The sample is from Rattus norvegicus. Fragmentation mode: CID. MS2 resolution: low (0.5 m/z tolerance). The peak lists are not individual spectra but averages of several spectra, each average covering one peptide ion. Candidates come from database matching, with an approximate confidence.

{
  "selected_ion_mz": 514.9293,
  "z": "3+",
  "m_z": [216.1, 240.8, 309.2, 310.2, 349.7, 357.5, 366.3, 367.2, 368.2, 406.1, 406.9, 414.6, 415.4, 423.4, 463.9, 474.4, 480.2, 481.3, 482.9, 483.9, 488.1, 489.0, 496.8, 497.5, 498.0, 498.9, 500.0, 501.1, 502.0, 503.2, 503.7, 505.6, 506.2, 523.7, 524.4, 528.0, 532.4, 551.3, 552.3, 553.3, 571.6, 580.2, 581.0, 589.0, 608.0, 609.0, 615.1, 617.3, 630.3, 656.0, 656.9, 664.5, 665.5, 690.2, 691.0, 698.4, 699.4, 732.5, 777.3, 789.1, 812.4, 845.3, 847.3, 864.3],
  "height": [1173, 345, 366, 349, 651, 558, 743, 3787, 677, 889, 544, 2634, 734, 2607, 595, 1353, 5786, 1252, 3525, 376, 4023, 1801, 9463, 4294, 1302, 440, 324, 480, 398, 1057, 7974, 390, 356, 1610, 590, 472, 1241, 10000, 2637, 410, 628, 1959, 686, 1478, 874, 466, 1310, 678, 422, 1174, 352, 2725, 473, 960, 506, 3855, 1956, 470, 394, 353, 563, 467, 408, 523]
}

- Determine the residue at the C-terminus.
  Lysine (K)

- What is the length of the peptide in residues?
  Length: 13 residues.

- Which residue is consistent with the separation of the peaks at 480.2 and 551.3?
  Gap 71.1: alanine (A), residue mass 71.0.

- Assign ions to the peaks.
  367.2	y3
480.2	y4
551.3	y5
698.4	y6
349.7	y6^2+
812.4	y7
463.9	y8^2+
608.0	y10^2+
664.5	y11^2+
216.1	b2
366.3	b6^2+
845.3	b7
423.4	b7^2+
496.8	b8^2+
532.4	b9^2+
589.0	b10^2+
523.7	b9-NH3^2+ or b9-H2O^2+
368.2	y3 iso1
481.3	y4 iso1
552.3	y5 iso1
699.4	y6 iso1

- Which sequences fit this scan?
  * SKLC(cam)QNNFALGYK [99%]